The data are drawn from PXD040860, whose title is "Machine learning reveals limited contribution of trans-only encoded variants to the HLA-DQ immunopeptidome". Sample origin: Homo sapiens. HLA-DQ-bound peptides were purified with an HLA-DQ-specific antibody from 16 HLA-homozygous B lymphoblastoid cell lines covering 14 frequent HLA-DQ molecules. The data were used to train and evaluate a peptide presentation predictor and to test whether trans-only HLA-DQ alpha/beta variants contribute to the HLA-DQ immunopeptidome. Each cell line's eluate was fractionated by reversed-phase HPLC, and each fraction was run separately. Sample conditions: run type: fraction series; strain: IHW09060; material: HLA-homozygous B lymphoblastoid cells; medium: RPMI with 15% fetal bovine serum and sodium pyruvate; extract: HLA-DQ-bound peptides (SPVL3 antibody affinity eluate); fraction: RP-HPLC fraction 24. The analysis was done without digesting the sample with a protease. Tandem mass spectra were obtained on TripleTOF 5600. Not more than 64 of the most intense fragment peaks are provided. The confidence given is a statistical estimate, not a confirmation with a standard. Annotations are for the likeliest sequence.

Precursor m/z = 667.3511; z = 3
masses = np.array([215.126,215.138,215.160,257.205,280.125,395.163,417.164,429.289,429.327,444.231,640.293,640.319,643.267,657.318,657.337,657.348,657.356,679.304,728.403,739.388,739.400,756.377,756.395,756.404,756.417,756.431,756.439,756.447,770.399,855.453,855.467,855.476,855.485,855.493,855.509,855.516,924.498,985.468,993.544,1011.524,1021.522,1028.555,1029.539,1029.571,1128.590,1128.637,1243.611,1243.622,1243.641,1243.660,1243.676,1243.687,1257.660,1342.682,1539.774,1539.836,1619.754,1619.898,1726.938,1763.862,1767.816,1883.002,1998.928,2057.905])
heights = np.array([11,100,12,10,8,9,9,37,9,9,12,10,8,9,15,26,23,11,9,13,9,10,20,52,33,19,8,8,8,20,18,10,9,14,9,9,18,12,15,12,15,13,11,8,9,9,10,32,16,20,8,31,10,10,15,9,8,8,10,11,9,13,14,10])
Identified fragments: 215.138 y2 | 756.404 b7 | 924.498 b9-H2O | 1243.641 b12 | 657.337 b6 | 1539.774 b15-H2O | 1883.002 b18 | 739.388 b7-NH3 | 1011.524 b10-H2O | 1029.539 b10 | 855.476 b8 | 640.319 b6-NH3 | 1342.682 b13 | 1128.590 b11 | 728.403 a7 | 739.400 y7-H2O
Possible sequences:
1. FPQNGLVVSSVDVQSVEPV 0.99
Chemical formula: C89H142N22O30; Precursor error: +2.6 ppm; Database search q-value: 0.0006; Protein: Major vault protein (MVP, Q14764); Protein positions: 628-646; Protein's organism: Homo sapiens; Order taken from the database: F1-L6, Q14-E17